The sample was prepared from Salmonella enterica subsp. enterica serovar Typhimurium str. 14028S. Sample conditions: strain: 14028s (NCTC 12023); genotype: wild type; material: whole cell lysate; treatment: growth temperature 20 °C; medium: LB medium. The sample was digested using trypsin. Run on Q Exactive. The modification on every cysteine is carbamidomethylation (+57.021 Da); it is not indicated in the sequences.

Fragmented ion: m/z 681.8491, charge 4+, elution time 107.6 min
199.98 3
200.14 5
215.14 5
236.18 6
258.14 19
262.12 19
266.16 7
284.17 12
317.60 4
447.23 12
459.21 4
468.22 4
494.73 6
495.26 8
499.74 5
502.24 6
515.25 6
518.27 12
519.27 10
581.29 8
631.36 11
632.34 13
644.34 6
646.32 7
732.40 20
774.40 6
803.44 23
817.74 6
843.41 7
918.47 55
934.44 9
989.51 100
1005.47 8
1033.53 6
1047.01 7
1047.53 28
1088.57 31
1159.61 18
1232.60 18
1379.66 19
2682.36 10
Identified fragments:
ion	m/z
y(9)+	989.51
y(8)+	918.47
y(10)+	1088.57
y(7)+	803.44
y(6)+	732.40
int(FN)	262.12
b(3)+	258.14
y(11)+	1159.61
b(6)+	632.34
y(2)+	284.17
y(4)+	518.27
y(3)+	447.23
y(5)+	631.36
y(9)++	495.26
y(2)-H2O+	266.16
y(12)++	644.34
int(TL)	215.14
Peptide: SGIFNLGTGRAESFQAVADATLAYHK
Chance of being right: 0.99
Modifications: none | Theoretical neutral mass: 2723.3667 Da | Intensity explained: 65% | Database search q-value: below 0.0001 | Neutral mass: 2723.367 Da | Order not shown by the fragments: S1-I3, F4-L6, G7-F14, H25-K26